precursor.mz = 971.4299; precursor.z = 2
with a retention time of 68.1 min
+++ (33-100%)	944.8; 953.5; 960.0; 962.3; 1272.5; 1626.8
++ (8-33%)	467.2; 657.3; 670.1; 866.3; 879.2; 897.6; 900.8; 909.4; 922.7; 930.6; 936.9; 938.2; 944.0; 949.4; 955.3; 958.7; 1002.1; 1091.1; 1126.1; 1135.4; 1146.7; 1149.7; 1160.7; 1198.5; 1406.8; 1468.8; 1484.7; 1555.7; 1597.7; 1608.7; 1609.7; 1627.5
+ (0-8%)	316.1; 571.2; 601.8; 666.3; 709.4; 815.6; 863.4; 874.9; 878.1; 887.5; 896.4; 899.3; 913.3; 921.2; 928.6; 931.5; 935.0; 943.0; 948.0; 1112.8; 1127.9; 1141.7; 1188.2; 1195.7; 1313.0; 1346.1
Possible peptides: {"EAGSEPVPEQESTE[Methyl]AAPAE": "25%", "EAGSEPVPEQE[Methyl]STEAAPAE": "15%"}
Too few site-determining ions to place the modification firmly.
Precursor neutral mass: 1940.845 Da
Matched peaks, taking the likeliest candidate: [(316.1, "y3"), (571.2, "b6"), (896.4, "b9"), (962.3, "precursor-H2O++"), (1135.4, "b11-H2O"), (1272.5, "y12"), (1468.8, "y14"), (1484.7, "b14"), (1555.7, "b15"), (1597.7, "y15"), (1608.7, "b16-H2O"), (1626.8, "b16")]

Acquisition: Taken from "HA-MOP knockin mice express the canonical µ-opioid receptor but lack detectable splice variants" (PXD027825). The origin of the sample is Mus musculus. Conditions of this sample: material: brain HA immunoprecipitate, HA-MOP gel band; genotype: HA-MOP knock-in (HA-tagged Oprm1); treatment: morphine; dose: 30 mg/kg i.p; time: 30 min; extract: anti-HA immunoprecipitation, in-gel tryptic digest. Enzymatic digestion was performed using trypsin. Fragmentation by CID; spectra measured on LTQ Orbitrap Velos. Fragment masses are of low resolution, good to about 0.5 m/z.